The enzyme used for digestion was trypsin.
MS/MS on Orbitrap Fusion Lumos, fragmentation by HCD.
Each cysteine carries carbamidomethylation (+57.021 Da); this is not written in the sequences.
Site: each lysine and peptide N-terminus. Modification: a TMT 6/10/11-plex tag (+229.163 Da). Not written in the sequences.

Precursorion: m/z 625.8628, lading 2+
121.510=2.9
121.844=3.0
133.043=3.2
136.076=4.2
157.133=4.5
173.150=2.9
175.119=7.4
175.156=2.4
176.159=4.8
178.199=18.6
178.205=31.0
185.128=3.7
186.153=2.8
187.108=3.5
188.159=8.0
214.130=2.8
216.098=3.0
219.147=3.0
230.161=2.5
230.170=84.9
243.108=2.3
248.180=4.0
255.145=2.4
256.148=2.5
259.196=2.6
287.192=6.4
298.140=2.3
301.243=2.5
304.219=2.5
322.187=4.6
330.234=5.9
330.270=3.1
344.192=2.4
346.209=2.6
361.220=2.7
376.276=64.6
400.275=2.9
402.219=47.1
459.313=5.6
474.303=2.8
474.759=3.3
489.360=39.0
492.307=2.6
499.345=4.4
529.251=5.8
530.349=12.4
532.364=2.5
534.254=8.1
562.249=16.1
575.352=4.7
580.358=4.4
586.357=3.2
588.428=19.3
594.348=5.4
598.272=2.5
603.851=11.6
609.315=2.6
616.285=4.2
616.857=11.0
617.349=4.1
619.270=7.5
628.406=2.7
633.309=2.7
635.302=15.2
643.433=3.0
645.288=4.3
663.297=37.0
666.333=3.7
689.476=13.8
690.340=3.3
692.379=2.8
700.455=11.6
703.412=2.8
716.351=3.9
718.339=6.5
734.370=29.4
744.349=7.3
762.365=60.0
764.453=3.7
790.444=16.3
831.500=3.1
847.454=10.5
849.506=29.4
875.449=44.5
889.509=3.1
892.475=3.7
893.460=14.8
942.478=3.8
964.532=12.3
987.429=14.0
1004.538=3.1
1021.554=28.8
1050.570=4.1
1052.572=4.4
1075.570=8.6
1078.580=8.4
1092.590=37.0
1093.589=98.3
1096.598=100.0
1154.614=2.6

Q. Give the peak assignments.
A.
intact tag: 230.170
y1: 376.276
b5: 762.365
b2: 402.219
b6: 875.449
y2: 489.360
b4: 663.297
a5: 734.370
y5: 849.506
y3: 588.428
b3: 562.249
a4: 635.302
y4: 689.476
y6: 964.532
prec-H2O++: 616.857
a6: 847.454
a3: 534.254
b5-H2O: 744.349
b1: 287.192
b4-H2O: 645.288
prec-NH3++: 617.349
Imm-C(cam): 133.043
y5-H2O: 831.500
a1: 259.196

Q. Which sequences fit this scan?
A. GDCTVLK, probability 99%

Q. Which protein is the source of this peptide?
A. Long-chain-fatty-acid--CoA ligase 4 (Acsl4, Q9QUJ7), residues 361 to 367.

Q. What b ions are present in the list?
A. b1, b2, b3, b4, b5 and b6.